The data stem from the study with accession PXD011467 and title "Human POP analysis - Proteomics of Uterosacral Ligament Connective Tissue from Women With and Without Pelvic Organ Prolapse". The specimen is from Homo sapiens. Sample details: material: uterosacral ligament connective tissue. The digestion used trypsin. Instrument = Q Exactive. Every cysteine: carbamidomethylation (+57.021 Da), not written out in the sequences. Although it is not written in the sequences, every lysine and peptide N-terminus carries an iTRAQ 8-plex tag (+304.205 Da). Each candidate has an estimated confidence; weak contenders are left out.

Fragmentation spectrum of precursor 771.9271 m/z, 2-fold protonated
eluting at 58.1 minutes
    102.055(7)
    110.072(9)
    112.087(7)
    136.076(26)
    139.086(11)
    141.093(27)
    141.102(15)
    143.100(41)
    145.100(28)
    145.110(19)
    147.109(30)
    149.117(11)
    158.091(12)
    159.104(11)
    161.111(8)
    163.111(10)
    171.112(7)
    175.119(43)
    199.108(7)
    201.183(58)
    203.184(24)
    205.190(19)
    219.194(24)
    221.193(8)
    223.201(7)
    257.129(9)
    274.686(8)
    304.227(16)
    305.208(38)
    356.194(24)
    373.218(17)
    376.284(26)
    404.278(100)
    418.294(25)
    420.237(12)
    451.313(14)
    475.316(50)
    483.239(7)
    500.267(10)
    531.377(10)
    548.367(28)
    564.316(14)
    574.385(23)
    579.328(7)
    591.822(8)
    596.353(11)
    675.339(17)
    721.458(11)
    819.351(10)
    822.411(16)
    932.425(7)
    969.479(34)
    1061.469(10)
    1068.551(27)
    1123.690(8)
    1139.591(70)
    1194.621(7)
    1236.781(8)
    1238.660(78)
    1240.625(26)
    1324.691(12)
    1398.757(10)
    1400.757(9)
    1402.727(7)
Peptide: VAVFFSNTPTR, 0.99
Modified residues: only the fixed ones
Chemical formula: C64[13C]7H111N18[15N]O19
Monoisotopic mass: 1541.8509 Da
Share of listed intensity explained: 37%
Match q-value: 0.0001
From protein: Collagen alpha-3(VI) chain (COL6A3, P12111)
Residues: 2511-2521
Neutral mass: 1541.840 Da
Interpreted peaks: y1 = 175.119, y3 = 373.218, y6 = 675.339, y7 = 822.411, y8 = 969.479, y9 = 1068.551, y10 = 1139.591, b1 = 404.278, b2 = 475.316, b3 = 574.385, b4 = 721.458, y1-17 = 158.091, y3-17 = 356.194, a1 = 376.284, R-17 immonium = 112.087